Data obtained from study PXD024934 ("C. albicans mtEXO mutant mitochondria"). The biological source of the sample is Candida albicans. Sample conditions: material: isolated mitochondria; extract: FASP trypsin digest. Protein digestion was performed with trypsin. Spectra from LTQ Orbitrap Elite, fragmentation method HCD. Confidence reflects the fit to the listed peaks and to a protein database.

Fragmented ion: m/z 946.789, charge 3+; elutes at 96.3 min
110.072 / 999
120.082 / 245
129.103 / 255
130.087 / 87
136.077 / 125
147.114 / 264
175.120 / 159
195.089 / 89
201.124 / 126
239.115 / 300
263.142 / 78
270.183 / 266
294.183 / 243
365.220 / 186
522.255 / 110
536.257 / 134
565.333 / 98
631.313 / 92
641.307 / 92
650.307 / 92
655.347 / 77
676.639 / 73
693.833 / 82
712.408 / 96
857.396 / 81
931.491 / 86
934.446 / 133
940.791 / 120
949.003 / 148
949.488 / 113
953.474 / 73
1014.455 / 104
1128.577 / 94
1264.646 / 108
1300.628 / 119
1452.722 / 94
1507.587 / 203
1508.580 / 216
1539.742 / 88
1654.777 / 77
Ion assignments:
147.114 → y1
294.183 → y2
365.220 → y3
565.333 → y5
712.408 → y6
1452.722 → y13
1539.742 → y14
1654.777 → y15
1128.577 → y20(2+)
1300.628 → y24(2+)
239.115 → b2
934.446 → b9
536.257 → b10(2+)
650.307 → b12(2+)
693.833 → b13(2+)
1014.455 → b19(2+)
129.103 → y1-18
130.087 → y1-17
641.307 → b12-18(2+)
940.791 → precursor-18(3+)
201.124 → internal SI
110.072 → H immonium
120.082 → F immonium
Best hit: HTESGATHLHLDSPNDSNNVFSIAFK [99%]
Mods: none | Molecular formula: C123H184N36O42 | Explained intensity: 66% | Cleavages seen: 13 of 25 | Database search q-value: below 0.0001 | Measured neutral mass: 2837.345 Da | Order not fixed by the main ion series: H1-T2, E3-A6, T7-L9, P14-N19, S22-I23